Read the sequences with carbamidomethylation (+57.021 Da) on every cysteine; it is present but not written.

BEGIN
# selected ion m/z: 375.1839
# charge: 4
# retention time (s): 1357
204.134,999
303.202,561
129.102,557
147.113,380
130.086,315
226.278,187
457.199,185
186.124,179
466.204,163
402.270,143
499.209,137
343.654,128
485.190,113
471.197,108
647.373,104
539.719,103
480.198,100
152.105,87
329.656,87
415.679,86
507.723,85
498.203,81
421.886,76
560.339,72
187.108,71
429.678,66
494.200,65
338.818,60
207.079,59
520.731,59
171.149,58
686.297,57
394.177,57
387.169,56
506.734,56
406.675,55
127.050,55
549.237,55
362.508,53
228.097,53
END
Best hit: M[+15.9949]SGGDHLHSGTVVGK
Chance of being right: 99%
Modifications: oxidation on M1 | Formula: C61H100N20O22S | Error: +1.5 ppm | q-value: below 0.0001 | Protein match: Ribulose bisphosphate carboxylase large chain (rbcL, P00877) | Protein positions: 320-334
Annotation:
ion	m/z
y1-H2O	129.102
y1-NH3	130.086
y1	147.113
y3 2+	152.105
y2-H2O	186.124
y2-NH3	187.108
y2	204.134
a2	207.079
b3-CH4SO	228.097
y3	303.202
y4	402.270
y13 3+	421.886
b10 2+	498.203
b11-H2O 2+	539.719
y6	560.339
y7	647.373

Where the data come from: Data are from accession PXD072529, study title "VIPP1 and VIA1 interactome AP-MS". Organisms in this study: Synechocystis sp. PCC 6803 and Chlamydomonas reinhardtii. Conditions of this sample: extract: co-immunoprecipitation eluate, in-gel trypsin digest. The sample was digested using trypsin. Peptides were fragmented with HCD.